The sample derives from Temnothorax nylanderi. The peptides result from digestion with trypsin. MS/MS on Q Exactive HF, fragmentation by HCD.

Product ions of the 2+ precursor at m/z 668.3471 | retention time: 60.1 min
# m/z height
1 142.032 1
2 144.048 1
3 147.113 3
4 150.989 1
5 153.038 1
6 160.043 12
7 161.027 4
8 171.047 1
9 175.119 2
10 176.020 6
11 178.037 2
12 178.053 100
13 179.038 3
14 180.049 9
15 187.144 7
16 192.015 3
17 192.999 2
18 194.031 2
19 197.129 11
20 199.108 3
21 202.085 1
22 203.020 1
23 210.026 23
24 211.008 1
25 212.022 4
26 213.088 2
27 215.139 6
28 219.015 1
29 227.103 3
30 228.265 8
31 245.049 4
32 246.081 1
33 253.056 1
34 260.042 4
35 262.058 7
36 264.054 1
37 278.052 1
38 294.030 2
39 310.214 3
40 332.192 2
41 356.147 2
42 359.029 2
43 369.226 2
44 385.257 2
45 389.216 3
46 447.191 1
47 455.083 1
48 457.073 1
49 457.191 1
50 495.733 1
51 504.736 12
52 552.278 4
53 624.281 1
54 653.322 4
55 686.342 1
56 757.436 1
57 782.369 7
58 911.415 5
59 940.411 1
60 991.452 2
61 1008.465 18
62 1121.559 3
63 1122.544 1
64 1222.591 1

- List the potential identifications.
  1. ITLPEETYGNAK (confidence 99%)

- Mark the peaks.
  1008.47 = y9, 504.74 = y9 2+, 197.13 = b2-H2O, 782.37 = y7, 187.14 = a2, 215.14 = b2, 911.42 = y8, 653.32 = y6, 552.28 = y5, 310.21 = b3-H2O, 147.11 = y1, 389.22 = y4, 1121.56 = y10, 356.15 = internal PEE, 991.45 = y9-NH3, 332.19 = y3, 457.19 = internal PEET, 1222.59 = y11, 495.73 = y9-H2O 2+